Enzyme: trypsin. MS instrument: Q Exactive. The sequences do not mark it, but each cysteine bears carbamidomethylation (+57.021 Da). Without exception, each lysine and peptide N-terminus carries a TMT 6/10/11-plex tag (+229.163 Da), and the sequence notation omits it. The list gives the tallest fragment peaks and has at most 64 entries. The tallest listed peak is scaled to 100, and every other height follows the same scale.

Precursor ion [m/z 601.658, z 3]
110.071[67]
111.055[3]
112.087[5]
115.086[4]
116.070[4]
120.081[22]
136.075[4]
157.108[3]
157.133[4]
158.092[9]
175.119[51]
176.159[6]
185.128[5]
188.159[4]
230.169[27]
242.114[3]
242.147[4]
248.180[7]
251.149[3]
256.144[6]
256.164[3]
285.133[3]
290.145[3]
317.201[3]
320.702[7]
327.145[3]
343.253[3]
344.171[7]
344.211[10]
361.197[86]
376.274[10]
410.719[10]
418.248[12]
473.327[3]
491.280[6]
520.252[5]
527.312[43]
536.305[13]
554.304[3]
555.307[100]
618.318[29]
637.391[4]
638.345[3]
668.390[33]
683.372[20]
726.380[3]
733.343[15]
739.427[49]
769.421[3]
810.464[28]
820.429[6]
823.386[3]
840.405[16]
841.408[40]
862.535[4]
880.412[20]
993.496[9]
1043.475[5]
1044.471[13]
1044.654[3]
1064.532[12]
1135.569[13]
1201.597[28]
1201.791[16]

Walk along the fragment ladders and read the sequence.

The uncharged mass of the precursor at m/z 601.658 (3+) is 1801.952 Da.

From the C-terminus, the y series, with water plus one proton (19.018) as its origin:
y1 175.119: +156.101 = R
y2 290.145: +115.026 = D
y(n) 618.318: +328.173 = residues not identified by this step
y(n) 733.343: +115.025 = D
y(n) 880.412: +147.069 = F
y(n) 993.496: +113.084 = L/I
y(n) 1064.532: +71.036 = A
y(n) 1135.569: +71.037 = A
Going from the last y ion to the whole peptide (MH+): 667.39 = residues not identified by this step

b series, N-terminal end first, starting from the mass of a proton (1.007):
b1 317.201: +316.194 = S with the terminal +229.16
b2 418.248: +101.047 = T
b3 555.307: +137.059 = H
b4 668.390: +113.083 = L/I
b5 739.427: +71.037 = A
b6 810.464: +71.037 = A

Result: STHLAALFD{328.173}DR, incomplete where a mass is shown. L is written for L/I.

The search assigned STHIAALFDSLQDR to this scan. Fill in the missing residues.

328.173 = SLQ (calculated 328.175)
Peptide mass: 1801.953 Da (calculated).

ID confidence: 99%
Assigned peaks: 110.071 (immonium H) | 112.087 (immonium R-17) | 120.081 (immonium F) | 157.108 (y1-18) | 157.133 (IA-28 internal) | 158.092 (y1-17) | 175.119 (y1) | 185.128 (IA internal) | 230.169 (intact tag) | 242.147 (LQ internal) | 251.149 (HI internal) | 256.164 (IAA internal) | 290.145 (y2) | 317.201 (b1) | 418.248 (b2) | 527.312 (a3) | 555.307 (b3) | 618.318 (y5) | 668.390 (b4) | 733.343 (y6) | 739.427 (b5) | 810.464 (b6) | 880.412 (y7) | 993.496 (y8) | 1064.532 (y9) | 1135.569 (y10)